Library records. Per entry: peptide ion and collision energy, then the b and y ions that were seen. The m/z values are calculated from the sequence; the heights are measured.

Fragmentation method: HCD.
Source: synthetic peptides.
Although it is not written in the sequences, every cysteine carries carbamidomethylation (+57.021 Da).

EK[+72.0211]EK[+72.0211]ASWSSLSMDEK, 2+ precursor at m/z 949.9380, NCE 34
147.113 180 y_1
276.155 367 y_2
330.166 843 b_2
391.182 347 y_3
459.209 273 b_3
522.223 309 y_4
609.255 802 y_5
659.325 79 b_4
722.339 272 y_6
730.362 71 b_5
809.371 494 y_7
896.403 883 y_8
1082.482 572 y_9
1169.514 999 y_10
1240.551 791 y_11
1377.653 76 b_11
1440.667 330 y_12
1569.710 199 y_13

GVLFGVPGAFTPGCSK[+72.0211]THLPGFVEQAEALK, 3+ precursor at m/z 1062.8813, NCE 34
147.113 308 y_1
157.097 143 b_2
270.181 299 b_3
331.234 120 y_3
417.250 100 b_4
474.271 296 b_5
531.314 106 y_5
573.340 101 b_6
788.415 110 y_7
1188.626 999 y_11
1438.769 109 y_13

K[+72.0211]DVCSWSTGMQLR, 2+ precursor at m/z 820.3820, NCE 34
175.119 999 y_1
288.203 81 y_2
316.150 107 b_2
415.219 445 b_3
705.371 123 y_6
1065.515 105 y_9

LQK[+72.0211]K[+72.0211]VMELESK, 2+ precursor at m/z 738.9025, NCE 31
147.113 778 y_1
234.145 693 y_2
242.150 999 b_2
363.187 404 y_3
371.229 148 b_5²⁺
442.266 392 b_3
476.271 585 y_4
501.270 198 b_7²⁺
518.273 107 y_8²⁺
605.314 416 y_5
618.331 240 y_9²⁺
642.382 92 b_4
736.355 793 y_6
835.423 609 y_7
872.491 42 b_6
1035.539 705 y_8
1235.655 815 y_9
1243.660 104 b_9
1363.714 77 y_10

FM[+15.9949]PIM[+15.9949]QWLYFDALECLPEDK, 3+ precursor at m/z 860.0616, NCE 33
147.113 78 y_1
262.140 268 y_2
295.111 159 b_2
391.182 33 y_3
488.235 999 y_4
505.248 92 b_4
601.319 134 y_5
652.283 70 b_5
780.342 182 b_6
966.421 169 b_7
1079.505 190 b_8
1242.569 61 b_9

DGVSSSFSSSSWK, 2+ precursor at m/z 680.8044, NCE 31
147.113 243 y_1
173.056 210 b_2
272.124 500 b_3
333.192 159 y_2
359.156 242 b_4
420.224 50 y_3
507.256 186 y_4
594.288 175 y_5
828.389 349 y_7
915.421 461 y_8
1002.453 501 y_9
1089.485 999 y_10
1188.553 117 y_11

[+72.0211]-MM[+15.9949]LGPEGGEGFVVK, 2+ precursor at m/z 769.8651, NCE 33
147.113 155 y_1
246.181 130 y_2
345.250 63 y_3
492.318 32 y_4
509.764 78 y_10²⁺
538.275 22 y_11²⁺
549.340 107 y_5
678.382 31 y_6
735.404 63 y_7
792.425 294 y_8
921.468 77 y_9
1018.520 685 y_10
1075.542 999 y_11
1188.626 213 y_12
1335.661 47 y_13

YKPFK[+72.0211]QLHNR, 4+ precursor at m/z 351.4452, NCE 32
175.119 341 y_1
195.113 8 b_3²⁺
213.614 98 y_3²⁺
223.126 43 y_5³⁺
246.139 90 b_5³⁺
270.156 75 y_4²⁺
289.162 376 y_2
289.831 18 y_6³⁺
292.166 41 b_2
334.185 159 y_5²⁺
338.854 11 y_7³⁺
371.205 444 y_8³⁺
413.903 999 y_9³⁺
426.221 466 y_3
432.734 7 b_6²⁺
434.243 383 y_6²⁺
507.778 321 y_7²⁺
539.305 276 y_4
556.304 964 y_8²⁺
557.806 48 b_8²⁺
667.363 157 y_5
864.461 3 b_6
867.480 95 y_6
1014.548 44 y_7
1111.601 2 y_8

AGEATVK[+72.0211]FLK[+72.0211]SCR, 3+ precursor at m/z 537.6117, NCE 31
129.066 796 b_2
175.119 999 y_1
258.108 887 b_3
311.652 91 y_4²⁺
329.146 340 b_4
365.193 373 b_7²⁺
430.193 99 b_5
622.298 66 y_4
718.858 11 b_12²⁺
735.382 47 y_5
882.450 123 y_6
989.530 49 b_9

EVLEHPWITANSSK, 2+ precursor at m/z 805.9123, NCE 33
147.113 150 y_1
229.118 310 b_2
234.145 157 y_2
321.177 161 y_3
342.202 110 b_3
435.220 125 y_4
471.245 75 b_4
502.264 48 y_9²⁺
502.764 54 b_8²⁺
506.257 126 y_5
570.793 76 y_10²⁺
607.305 289 y_6
608.304 367 b_5
635.315 35 y_11²⁺
689.344 19 b_12²⁺
691.857 73 y_12²⁺
705.357 32 b_6
720.389 124 y_7
741.391 24 y_13²⁺
891.436 56 b_7
906.468 154 y_8
1003.521 999 y_9
1004.520 698 b_8
1105.568 29 b_9
1140.580 139 y_10
1176.605 35 b_10
1269.622 65 y_11
1290.648 27 b_11
1377.680 22 b_12
1382.706 24 y_12

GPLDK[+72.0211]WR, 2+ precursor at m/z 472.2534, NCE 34
155.081 592 b_2
175.119 492 y_1
268.166 51 b_3
361.198 191 y_2
383.193 32 b_4
443.743 159 y_6²⁺
561.314 495 y_3
583.309 10 b_5
676.341 999 y_4
789.425 983 y_5

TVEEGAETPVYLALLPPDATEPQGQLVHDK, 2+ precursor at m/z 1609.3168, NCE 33
716.310 107 b_7
817.357 181 b_8
1013.479 89 b_10
1021.543 468 y_9
1021.549 468 y_19²⁺
1322.670 171 y_12
1631.802 999 y_15